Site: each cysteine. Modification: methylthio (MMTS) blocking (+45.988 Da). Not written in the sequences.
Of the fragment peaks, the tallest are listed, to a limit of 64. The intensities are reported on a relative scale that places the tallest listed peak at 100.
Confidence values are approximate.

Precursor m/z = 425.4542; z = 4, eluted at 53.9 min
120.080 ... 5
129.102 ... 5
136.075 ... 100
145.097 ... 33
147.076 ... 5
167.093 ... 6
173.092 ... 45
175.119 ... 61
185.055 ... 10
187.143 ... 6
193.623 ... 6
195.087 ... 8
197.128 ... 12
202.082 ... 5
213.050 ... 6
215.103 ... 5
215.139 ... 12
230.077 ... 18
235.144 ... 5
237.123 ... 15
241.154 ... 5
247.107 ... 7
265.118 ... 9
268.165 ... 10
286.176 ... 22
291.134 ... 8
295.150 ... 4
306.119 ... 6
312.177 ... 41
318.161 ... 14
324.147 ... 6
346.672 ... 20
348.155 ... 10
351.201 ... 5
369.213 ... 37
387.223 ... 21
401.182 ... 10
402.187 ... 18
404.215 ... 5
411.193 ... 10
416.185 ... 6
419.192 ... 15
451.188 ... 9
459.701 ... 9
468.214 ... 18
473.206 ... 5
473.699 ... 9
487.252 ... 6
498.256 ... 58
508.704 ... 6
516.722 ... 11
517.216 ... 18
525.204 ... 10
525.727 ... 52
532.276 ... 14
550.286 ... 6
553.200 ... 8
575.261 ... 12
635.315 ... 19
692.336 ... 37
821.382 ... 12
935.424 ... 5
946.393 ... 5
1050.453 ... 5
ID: TALTYVDNEGHWHR, probability 99%
Chemical formula: C75H107N23O23; Mass error: -2.0 ppm; Bonds covered: 12 of 13; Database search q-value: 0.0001; Measured neutral mass: 1697.788 Da
Labelled peaks:
  175.119 y1 +R
  312.177 y2 +H
  498.256 y3 +W
  635.315 y4 +H
  318.161 y4++
  692.336 y5 +G
  346.672 y5++
  821.382 y6 +E
  411.193 y6++
  935.424 y7 +N
  468.214 y7++
  1050.453 y8 +D
  525.727 y8++
  575.261 y9++ +V
  173.092 b2 +TA
  286.176 b3 +L
  387.223 b4 +T
  550.286 b5 +Y
  295.150 y2-NH3
  402.187 y6-H2O++
  459.701 y7-NH3++
  516.722 y8-H2O++
  517.216 y8-NH3++
  268.165 b3-H2O
  369.213 b4-H2O
  532.276 b5-H2O
  145.097 a2
  167.093 internal-GH-CO
  187.143 internal-LT-CO
  195.087 internal-GH
  197.128 internal-LT-H2O
  202.082 internal-DN-CO
  215.103 internal-VD
  215.139 internal-LT
  230.077 internal-DN
  237.123 internal-TY-CO
  247.107 internal-TY-H2O
  265.118 internal-TY
  324.147 internal-HW
  136.075 imm(Y)

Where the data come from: The sample material stems from Marchantia polymorpha. Enzymatic digestion was performed using trypsin. Fragment spectra were generated by HCD and measured on Orbitrap Exploris 480.